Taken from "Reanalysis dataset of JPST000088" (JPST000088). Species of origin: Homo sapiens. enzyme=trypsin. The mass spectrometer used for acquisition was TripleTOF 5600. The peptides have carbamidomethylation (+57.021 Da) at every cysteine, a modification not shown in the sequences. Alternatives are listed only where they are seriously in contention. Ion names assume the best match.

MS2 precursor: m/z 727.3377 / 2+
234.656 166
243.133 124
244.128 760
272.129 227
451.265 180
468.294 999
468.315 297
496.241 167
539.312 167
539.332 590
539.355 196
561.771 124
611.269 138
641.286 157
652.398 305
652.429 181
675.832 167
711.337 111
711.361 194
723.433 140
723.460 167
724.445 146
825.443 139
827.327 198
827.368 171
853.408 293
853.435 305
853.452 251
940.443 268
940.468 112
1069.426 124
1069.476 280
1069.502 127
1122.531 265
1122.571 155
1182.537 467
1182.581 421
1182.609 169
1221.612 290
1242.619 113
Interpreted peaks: 853.41 y6; 1069.48 y8 +TD; 1182.54 y9 +L; 272.13 b3 +AAE; 827.33 b8-H2O; 244.13 a3
Suggested sequence: AAELTDEDFMRR, 90%
Modified residues: none; Chemical formula: C60H96N18O22S; Calculated monoisotopic mass: 1452.6667 Da; Backbone bonds with an ion: 3 of 11; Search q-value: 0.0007